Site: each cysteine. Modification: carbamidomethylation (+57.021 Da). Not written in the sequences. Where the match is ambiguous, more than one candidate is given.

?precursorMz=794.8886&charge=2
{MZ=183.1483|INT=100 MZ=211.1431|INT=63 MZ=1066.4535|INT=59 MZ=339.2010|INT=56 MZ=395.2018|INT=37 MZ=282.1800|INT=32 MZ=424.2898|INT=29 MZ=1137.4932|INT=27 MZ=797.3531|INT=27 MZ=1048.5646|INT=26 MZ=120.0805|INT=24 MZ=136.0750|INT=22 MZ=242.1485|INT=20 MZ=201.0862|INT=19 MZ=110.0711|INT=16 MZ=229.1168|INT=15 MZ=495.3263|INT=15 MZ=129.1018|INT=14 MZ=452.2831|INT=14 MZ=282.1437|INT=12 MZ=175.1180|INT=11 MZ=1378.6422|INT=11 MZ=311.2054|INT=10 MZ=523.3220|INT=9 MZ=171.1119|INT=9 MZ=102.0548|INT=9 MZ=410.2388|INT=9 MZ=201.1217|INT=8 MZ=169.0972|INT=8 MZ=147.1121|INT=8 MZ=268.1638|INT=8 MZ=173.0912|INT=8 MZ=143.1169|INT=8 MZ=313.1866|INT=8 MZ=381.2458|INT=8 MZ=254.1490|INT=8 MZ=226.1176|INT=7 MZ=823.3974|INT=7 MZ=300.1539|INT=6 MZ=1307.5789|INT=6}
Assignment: PLAGIAPGDWTDYGR
Estimated probability: 0.99
Mods: none
Monoisotopic mass: 1587.7682 Da
Bond coverage: 8 of 14
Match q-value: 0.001
Residues the ladder does not order: P1-L2, P7-D9, W10-D12, Y13-G14
Peak annotations: 136.0750: imm. Y, 143.1169: int(GI-CO), 169.0972: int(AP), 171.1119: int(GI), 175.1180: y_1, 183.1483: a_2, 211.1431: b_2, 226.1176: int(APG), 242.1485: int(LAG), 282.1800: b_3, 311.2054: a_4, 313.1866: int(AGIA), 339.2010: b_4, 395.2018: y_3, 424.2898: a_5, 452.2831: b_5, 495.3263: a_6, 523.3220: b_6, 797.3531: y_6, 1066.4535: y_9, 1137.4932: y_10, 1378.6422: y_13

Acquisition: The protease used was trypsin. Acquisition details: instrument Q Exactive, fragmentation HCD.